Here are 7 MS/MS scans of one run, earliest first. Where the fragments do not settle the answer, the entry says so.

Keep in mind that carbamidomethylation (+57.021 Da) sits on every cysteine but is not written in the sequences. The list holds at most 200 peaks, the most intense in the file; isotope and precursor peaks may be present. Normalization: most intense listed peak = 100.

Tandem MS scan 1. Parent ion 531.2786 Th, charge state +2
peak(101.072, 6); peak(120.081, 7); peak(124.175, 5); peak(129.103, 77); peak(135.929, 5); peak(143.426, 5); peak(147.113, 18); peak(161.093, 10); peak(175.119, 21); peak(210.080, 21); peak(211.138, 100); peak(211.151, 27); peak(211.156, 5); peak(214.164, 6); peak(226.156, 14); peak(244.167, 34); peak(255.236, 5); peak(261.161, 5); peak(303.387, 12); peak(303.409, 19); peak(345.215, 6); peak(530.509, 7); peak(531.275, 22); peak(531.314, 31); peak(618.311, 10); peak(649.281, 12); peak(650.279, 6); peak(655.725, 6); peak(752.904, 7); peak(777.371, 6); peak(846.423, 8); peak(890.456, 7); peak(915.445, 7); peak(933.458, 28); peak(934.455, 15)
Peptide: KSDISGETPK, firm, 98%
Error: +2.4 ppm; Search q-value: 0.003; Neutral mass: 1060.543 Da
Assigned peaks:
m/z 129.103: y1-H2O
m/z 147.113: y1
m/z 226.156: y2-H2O
m/z 244.167: y2
m/z 345.215: y3
m/z 531.275: precursor++
m/z 618.311: y6
m/z 846.423: y8
m/z 915.445: b9
m/z 933.458: y9
m/z 934.455: y9 isotope

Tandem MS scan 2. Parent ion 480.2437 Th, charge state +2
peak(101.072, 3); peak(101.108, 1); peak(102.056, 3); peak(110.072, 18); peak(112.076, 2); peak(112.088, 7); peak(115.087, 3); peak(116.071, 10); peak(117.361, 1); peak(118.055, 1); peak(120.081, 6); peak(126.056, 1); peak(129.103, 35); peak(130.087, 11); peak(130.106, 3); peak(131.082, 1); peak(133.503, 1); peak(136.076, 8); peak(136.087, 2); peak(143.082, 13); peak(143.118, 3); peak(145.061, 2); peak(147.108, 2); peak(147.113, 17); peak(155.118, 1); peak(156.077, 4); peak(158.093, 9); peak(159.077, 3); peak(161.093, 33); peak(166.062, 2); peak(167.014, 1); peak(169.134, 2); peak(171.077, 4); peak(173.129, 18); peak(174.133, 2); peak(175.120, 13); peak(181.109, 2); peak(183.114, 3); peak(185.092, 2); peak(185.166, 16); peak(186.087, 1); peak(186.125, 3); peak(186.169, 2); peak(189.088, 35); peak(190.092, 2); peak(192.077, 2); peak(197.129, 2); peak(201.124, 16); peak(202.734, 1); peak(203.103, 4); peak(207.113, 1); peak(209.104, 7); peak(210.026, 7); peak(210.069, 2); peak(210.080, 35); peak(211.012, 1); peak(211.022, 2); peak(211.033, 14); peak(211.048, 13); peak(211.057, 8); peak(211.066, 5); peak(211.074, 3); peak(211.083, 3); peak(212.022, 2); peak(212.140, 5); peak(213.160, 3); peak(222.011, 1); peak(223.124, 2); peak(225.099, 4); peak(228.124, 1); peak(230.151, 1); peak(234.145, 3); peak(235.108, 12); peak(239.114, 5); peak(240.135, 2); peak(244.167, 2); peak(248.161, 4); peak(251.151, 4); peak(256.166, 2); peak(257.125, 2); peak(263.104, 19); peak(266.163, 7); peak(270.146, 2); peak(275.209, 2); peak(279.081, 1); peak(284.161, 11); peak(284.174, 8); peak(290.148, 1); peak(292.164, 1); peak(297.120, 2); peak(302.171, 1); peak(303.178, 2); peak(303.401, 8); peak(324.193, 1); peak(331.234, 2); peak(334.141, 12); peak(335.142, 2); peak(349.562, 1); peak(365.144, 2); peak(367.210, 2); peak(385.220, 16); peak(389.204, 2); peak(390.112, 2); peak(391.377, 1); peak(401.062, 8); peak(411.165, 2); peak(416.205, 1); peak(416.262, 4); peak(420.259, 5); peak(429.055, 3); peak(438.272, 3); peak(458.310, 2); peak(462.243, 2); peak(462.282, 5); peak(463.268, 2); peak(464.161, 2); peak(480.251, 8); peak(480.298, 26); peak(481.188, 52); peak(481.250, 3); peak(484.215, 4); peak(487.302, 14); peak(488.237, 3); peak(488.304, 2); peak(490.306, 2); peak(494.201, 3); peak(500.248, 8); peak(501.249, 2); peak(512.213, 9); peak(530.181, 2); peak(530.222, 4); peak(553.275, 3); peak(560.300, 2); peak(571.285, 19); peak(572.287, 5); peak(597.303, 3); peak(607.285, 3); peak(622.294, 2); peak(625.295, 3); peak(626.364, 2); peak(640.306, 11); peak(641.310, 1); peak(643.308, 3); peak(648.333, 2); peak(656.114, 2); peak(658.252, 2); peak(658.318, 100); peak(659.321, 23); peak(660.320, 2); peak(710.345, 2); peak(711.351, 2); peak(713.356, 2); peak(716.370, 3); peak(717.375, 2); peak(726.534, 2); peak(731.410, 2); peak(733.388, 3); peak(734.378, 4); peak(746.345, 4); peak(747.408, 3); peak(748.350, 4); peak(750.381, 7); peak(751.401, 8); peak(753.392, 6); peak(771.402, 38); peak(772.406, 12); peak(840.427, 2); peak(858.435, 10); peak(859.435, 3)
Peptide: TSASIHESK, good, 85%
Error: +0.9 ppm; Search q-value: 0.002; Neutral mass: 958.473 Da
Assigned peaks:
m/z 101.108: immonium K
m/z 102.056: immonium E
m/z 110.072: immonium H
m/z 129.103: y1-H2O
m/z 130.087: y1-NH3
m/z 130.106: y1-H2O isotope
m/z 147.113: y1
m/z 161.093: a2
m/z 171.077: b2-H2O
m/z 189.088: b2
m/z 190.092: b2 isotope
m/z 234.145: y2
m/z 290.148: b6-H2O++
m/z 500.248: y4
m/z 501.249: y4 isotope
m/z 597.303: b6
m/z 753.392: y7-H2O
m/z 771.402: y7
m/z 772.406: y7 isotope
m/z 840.427: y8-H2O
m/z 858.435: y8
m/z 859.435: y8 isotope

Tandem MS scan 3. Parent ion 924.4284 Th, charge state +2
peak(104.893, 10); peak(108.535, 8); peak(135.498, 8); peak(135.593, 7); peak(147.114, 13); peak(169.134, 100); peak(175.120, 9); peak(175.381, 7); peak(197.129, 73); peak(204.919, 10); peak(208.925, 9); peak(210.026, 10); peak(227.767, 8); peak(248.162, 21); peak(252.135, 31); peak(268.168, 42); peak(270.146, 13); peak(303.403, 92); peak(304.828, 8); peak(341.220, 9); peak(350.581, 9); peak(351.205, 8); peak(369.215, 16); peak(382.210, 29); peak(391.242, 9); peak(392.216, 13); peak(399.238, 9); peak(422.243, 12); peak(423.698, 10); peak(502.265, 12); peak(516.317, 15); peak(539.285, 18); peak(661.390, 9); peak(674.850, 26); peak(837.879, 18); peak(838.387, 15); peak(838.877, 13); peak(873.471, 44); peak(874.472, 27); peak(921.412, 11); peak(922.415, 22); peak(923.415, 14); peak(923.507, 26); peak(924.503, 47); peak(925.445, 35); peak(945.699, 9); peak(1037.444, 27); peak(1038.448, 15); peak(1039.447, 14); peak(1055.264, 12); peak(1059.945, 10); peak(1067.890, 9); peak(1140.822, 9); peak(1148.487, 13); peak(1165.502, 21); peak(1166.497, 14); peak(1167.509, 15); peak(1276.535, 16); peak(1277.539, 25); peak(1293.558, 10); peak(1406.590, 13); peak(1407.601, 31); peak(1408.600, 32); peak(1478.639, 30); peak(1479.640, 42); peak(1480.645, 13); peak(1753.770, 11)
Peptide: unassigned
Neutral mass: 1846.842 Da

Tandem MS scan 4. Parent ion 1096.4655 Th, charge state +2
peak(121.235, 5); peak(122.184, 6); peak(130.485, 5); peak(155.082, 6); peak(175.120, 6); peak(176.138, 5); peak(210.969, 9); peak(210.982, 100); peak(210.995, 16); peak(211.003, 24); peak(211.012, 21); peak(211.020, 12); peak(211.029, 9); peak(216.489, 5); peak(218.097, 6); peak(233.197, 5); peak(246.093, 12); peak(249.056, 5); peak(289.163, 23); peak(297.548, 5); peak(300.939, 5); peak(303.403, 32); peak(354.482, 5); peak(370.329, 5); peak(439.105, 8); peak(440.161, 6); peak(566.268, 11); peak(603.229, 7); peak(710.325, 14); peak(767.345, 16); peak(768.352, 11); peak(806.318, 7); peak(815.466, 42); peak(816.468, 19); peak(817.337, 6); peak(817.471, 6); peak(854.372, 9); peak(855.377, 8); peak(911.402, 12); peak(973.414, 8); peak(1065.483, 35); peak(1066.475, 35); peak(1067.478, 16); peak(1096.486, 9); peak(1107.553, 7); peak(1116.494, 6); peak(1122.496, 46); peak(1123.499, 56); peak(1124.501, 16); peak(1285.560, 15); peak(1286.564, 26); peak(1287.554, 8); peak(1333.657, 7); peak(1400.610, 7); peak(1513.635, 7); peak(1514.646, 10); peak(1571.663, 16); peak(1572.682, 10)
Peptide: unassigned
Neutral mass: 2190.916 Da

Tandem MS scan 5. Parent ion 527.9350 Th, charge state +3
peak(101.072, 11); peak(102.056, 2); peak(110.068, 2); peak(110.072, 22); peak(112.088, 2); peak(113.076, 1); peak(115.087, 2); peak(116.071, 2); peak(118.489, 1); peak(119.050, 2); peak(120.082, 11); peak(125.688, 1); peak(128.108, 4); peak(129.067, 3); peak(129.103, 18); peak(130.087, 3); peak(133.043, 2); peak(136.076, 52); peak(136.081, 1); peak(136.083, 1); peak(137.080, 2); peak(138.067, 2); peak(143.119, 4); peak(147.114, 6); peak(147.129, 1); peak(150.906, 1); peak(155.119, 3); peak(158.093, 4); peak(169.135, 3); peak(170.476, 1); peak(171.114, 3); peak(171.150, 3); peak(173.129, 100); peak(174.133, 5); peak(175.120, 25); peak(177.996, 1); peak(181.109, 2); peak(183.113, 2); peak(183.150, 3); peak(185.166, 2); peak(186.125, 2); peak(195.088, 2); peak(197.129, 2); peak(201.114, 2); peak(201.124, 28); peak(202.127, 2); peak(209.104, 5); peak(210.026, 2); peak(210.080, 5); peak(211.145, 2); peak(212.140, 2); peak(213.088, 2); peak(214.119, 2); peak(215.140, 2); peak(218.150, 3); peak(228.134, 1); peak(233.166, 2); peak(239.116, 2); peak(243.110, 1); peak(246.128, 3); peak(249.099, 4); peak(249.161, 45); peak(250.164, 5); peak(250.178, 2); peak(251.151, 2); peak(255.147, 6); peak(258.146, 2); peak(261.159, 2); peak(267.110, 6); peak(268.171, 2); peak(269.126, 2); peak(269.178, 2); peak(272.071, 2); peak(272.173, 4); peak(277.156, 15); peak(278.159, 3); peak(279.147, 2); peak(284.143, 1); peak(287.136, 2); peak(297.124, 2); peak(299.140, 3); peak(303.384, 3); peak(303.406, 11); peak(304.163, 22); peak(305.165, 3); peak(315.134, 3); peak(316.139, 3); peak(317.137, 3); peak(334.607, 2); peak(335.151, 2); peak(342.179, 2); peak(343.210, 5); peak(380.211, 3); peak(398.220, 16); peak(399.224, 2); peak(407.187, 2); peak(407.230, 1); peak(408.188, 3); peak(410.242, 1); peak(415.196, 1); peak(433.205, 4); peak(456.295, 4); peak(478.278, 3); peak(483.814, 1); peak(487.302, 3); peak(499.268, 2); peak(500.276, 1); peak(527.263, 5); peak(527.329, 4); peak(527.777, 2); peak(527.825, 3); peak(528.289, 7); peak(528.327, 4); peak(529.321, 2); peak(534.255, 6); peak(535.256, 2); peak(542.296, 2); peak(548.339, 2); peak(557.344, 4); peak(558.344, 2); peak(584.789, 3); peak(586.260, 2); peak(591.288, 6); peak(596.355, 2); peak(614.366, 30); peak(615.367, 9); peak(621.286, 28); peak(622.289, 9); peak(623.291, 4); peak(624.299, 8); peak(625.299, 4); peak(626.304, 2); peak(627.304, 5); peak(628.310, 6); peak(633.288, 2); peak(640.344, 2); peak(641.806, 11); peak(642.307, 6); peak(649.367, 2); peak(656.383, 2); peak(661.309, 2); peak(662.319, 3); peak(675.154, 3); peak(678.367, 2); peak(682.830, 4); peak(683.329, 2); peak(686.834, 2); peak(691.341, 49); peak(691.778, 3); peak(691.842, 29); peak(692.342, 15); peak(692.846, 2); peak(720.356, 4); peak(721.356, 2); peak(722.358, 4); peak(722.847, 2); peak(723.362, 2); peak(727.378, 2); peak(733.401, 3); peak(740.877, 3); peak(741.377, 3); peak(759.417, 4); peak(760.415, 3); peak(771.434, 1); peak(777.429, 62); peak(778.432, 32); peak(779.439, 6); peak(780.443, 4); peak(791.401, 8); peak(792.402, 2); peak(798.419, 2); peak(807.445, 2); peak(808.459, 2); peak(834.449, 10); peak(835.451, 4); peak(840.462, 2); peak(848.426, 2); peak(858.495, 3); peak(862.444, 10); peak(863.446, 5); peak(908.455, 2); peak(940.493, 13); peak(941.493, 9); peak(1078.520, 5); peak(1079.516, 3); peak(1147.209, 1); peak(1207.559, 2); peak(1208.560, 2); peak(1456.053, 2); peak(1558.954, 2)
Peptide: TVVSFSQELGSGENK, speculative, 30%
Neutral mass: 1580.783 Da
Assigned peaks:
m/z 101.072: immonium Q
m/z 102.056: immonium E
m/z 120.082: immonium F
m/z 129.103: y1-H2O
m/z 130.087: y1-NH3
m/z 147.114: y1
m/z 173.129: a2
m/z 174.133: a2 isotope
m/z 183.113: b2-H2O
m/z 201.124: b2
m/z 202.127: b2 isotope
m/z 258.146: internal LGS
m/z 261.159: y2
m/z 287.136: y6-H2O++
m/z 534.255: y5
m/z 535.256: y5 isotope
m/z 633.288: y12-NH3++
m/z 641.806: y12++
m/z 642.307: y12++ isotope
m/z 682.830: y13-NH3++
m/z 683.329: y13-NH3++ isotope
m/z 691.341: y13++
m/z 691.842: y13++ isotope
m/z 692.342: y13++ 2nd isotope
m/z 692.846: y13++ 3rd isotope
m/z 740.877: y14++
m/z 741.377: y14++ isotope
m/z 791.401: precursor++

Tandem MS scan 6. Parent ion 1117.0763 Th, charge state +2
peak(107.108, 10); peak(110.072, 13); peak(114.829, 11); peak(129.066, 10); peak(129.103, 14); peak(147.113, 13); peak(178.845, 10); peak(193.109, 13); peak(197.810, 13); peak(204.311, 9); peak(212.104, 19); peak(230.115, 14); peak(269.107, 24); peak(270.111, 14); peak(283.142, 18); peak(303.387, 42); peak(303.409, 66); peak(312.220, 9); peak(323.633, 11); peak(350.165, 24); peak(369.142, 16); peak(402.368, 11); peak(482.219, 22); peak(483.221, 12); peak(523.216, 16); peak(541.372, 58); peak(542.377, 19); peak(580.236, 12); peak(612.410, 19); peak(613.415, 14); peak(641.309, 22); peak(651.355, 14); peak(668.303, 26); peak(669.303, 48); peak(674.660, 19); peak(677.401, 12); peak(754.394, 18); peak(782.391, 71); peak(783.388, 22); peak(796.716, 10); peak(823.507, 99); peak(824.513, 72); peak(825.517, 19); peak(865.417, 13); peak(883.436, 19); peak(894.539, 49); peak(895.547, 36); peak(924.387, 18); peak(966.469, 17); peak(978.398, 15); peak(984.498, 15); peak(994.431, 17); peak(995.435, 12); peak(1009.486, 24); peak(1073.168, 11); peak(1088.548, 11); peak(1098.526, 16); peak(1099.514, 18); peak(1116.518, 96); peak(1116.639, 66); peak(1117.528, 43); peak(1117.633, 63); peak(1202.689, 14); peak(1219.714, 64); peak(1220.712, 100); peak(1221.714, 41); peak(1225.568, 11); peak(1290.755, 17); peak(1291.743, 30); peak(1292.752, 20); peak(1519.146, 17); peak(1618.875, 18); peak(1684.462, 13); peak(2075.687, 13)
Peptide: no confident match
Neutral mass: 2232.138 Da

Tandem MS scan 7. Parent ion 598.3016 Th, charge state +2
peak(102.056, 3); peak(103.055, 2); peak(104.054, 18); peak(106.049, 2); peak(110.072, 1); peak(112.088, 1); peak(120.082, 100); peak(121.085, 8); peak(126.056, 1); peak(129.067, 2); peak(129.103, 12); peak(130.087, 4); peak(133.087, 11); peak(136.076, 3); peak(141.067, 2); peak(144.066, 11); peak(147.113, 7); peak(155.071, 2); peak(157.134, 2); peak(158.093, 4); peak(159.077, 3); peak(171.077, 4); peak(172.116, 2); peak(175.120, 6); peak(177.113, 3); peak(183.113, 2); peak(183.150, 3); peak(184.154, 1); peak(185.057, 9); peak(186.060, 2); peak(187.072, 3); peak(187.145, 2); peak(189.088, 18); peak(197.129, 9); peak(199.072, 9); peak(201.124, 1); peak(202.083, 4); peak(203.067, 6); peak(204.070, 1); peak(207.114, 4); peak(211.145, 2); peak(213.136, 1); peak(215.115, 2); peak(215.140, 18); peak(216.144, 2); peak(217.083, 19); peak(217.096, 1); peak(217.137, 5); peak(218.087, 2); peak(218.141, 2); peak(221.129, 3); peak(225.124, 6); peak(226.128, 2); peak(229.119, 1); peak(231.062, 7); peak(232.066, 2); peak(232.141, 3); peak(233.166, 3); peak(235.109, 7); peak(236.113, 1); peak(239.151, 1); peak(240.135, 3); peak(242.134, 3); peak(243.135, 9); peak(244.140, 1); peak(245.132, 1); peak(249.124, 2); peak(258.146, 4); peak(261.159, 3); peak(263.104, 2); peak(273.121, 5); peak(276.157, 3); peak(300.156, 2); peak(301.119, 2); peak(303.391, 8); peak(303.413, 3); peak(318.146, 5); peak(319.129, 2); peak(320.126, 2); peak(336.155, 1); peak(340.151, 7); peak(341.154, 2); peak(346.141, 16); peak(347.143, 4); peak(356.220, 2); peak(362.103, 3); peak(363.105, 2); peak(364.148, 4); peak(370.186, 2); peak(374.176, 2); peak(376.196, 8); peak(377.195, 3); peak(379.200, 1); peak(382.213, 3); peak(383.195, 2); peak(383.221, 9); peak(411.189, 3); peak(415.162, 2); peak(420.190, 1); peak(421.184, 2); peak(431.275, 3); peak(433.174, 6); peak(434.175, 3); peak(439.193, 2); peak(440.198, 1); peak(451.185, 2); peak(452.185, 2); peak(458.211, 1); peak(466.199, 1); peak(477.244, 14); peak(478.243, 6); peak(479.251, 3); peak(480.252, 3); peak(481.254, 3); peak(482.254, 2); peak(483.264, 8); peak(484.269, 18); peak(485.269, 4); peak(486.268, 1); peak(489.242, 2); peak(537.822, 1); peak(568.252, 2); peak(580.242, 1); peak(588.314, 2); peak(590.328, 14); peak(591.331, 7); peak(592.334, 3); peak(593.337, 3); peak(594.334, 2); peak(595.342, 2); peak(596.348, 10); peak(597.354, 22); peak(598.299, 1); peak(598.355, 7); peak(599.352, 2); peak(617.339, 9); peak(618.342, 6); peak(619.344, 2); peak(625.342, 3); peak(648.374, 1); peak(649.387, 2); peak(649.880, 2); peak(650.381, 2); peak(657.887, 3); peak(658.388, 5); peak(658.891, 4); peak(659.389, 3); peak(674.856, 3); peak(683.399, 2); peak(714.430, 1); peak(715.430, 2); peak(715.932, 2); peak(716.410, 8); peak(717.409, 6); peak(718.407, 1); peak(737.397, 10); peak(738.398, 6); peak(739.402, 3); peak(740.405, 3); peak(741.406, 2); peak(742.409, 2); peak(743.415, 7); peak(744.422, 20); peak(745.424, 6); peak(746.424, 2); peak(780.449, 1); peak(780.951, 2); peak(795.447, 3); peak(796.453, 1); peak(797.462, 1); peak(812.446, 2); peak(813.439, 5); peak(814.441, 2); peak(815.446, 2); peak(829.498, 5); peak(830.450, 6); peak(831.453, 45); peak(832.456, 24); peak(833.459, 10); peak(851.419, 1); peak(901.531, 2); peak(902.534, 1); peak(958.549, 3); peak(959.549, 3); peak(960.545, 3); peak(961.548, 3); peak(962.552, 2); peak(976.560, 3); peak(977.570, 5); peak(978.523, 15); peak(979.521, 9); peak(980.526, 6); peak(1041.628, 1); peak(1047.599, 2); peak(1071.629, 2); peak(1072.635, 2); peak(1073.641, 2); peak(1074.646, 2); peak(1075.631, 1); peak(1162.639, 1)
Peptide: none found
Neutral mass: 1194.589 Da

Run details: Sample origin: Drosophila melanogaster. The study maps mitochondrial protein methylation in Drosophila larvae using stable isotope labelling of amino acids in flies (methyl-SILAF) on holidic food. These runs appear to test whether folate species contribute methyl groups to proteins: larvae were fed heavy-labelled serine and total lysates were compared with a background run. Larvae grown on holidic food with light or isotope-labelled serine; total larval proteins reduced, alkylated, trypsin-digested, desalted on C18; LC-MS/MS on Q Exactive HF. Protein cleavage by trypsin. Fragmentation type: HCD.